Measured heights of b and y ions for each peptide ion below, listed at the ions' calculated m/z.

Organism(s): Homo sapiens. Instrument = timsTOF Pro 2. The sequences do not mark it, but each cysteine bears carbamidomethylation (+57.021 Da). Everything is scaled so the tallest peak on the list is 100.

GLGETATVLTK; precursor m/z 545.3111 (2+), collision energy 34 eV
460.3130  38 y4
529.2617  52 b6
632.3978  100 y6
733.4454  48 y7
862.4880  26 y8
919.5095  64 y9

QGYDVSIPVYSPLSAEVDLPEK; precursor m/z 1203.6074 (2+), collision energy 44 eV
373.2082  42 y3
464.1776  47 b4
486.2922  47 y4
763.3621  100 b7
1197.6361  8 y11

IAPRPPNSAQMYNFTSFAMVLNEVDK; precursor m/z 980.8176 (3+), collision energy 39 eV
490.2508  54 y4
516.7829  52 b10^2+
582.3032  83 b11^2+
583.2997  68 y10^2+
604.2937  100 y5
663.8348  56 b12^2+
717.3777  56 y6
720.8563  54 b13^2+
794.3904  92 b14^2+
816.4462  16 y7
844.9143  63 b15^2+
889.4269  49 y15^2+
904.4999  39 b9
947.4866  51 y8
954.9471  17 y16^2+
997.4831  48 b18^2+
1018.5237  76 y9
1032.5585  30 b10
1063.0033  46 b19^2+
1112.5375  27 b20^2+
1163.5990  51 b11
1165.5922  62 y10
1252.6241  28 y11
1353.6719  18 y12

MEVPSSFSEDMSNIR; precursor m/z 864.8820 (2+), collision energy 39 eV
261.0904  100 b2
360.1588  49 b3
457.2115  59 b4
489.2780  53 y4
544.2435  20 b5
631.2756  19 b6
735.3454  65 y6
778.3440  79 b7
864.3880  42 y7
865.3760  50 b8
951.4200  47 y8
1098.4884  65 y9
1185.5205  46 y10
1240.4861  35 b11
1272.5525  29 y11
1369.6052  79 y12
1468.6737  70 y13

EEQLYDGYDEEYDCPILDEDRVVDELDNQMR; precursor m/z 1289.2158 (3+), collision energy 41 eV
387.1510  83 b3
663.2879  15 y5
776.3719  44 y6
778.3254  28 b6
923.9336  63 y15^2+
1029.0021  37 y17^2+
1109.0173  51 y18^2+
1119.5099  48 y9
1166.5309  100 y19^2+
1312.5837  41 y21^2+
1534.5856  37 b12
1544.6610  54 y25^2+
1602.1797  40 b26^2+

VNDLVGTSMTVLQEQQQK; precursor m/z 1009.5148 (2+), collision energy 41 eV
329.1456  86 b3
442.2296  39 b4
531.2885  100 y4
541.2980  38 b5
598.3195  57 b6
788.3897  25 y6
901.4738  64 y7
1101.5898  64 y9
1477.7316  61 y13
1576.7999  58 y14

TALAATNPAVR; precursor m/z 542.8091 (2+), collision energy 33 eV
274.1874  39 y2
286.1761  19 b3
442.2773  33 y4
556.3202  35 y5
657.3679  57 y6
728.4050  69 y7
799.4421  100 y8
912.5261  44 y9
983.5632  15 y10

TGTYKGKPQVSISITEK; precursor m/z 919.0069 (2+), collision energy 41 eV
276.1554  50 y2
490.2871  100 y4
577.3192  48 y5
690.4033  55 y6
736.3988  64 b7
833.4516  75 b8
1004.5623  48 y9
1561.8584  41 b15

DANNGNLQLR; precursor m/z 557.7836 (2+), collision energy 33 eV
288.2030  35 y2
301.1143  33 b3
415.1572  32 b4
416.2616  56 y3
472.1786  38 b5
529.3456  67 y4
586.2216  31 b6
643.3886  100 y5
699.3057  22 b7
700.4100  93 y6
814.4530  50 y7
928.4959  30 y8
940.4483  25 b9

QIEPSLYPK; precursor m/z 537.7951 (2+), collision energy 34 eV
244.1656  42 y2
407.2289  75 y3
520.3130  32 y4
555.2773  31 b5
607.3450  53 y5
704.3978  100 y6
831.4247  22 b7
833.4404  45 y7

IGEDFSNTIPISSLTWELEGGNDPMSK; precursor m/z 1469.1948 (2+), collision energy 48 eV
462.2381  97 y4
649.2828  64 b6
805.3509  58 y8
864.3734  49 b8
977.4575  66 b9
1047.4775  69 y10
1187.5942  45 b11
1274.6263  100 b12
1362.5995  16 y12

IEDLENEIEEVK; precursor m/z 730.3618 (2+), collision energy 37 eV
243.1339  58 b2
358.1609  100 b3
471.2449  56 b4
504.2664  67 y4
617.3505  65 y5
714.3304  77 b6
746.3931  42 y6
843.3730  49 b7
860.4360  67 y7
989.4786  74 y8
1102.5626  58 y9
1217.5896  9 y10